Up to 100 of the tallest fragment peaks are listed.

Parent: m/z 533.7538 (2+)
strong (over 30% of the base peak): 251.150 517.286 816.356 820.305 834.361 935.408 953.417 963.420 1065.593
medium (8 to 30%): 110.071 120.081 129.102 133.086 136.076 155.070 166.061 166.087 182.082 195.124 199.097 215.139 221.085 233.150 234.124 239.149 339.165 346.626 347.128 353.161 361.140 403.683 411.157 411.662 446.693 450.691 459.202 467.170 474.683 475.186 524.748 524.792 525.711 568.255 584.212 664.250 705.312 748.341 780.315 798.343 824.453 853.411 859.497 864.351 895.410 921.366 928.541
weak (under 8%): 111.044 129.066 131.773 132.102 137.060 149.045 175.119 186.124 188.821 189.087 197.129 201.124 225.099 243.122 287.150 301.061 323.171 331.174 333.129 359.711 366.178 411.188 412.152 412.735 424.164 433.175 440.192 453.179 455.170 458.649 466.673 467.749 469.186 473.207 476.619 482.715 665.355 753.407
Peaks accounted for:
- y1, 132.102
- y2, 233.150
- y7, 816.356
- y8, 953.417
- b2, 251.150
- b3, 366.178
- b5, 568.255
- b6, 705.312
- b6^2+, 353.161
- b7, 834.361
- b8, 935.408
- y2-H2O, 215.139
- y7-H2O, 798.343
- b8-H2O^2+, 459.202
- precursor-H2O^2+, 524.748
- internal HDAM, 455.170
- internal AMHE, 469.186
- Imm-H, 110.071
Sequences that fit:
1) LHDAMHETL (confident, 99%)
Mods: none; Molecular formula: C45H71N13O15S; Theoretical neutral mass: 1065.4913 Da; Precursor mass error: +1.6 ppm; Share of listed intensity explained: 29%; Bond coverage: 7 of 8; Observed mass: 1065.493 Da

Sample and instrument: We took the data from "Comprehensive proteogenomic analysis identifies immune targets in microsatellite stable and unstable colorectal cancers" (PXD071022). The sample analysed here came from Homo sapiens. Recorded for this sample: material: primary tumor tissue (colon); clinical group: colorectal adenocarcinoma; extract: HLA class I peptides (W6/32 immunoprecipitation). Measurement was carried out with no protease digestion. Mass spectrometer used: Orbitrap Ascend.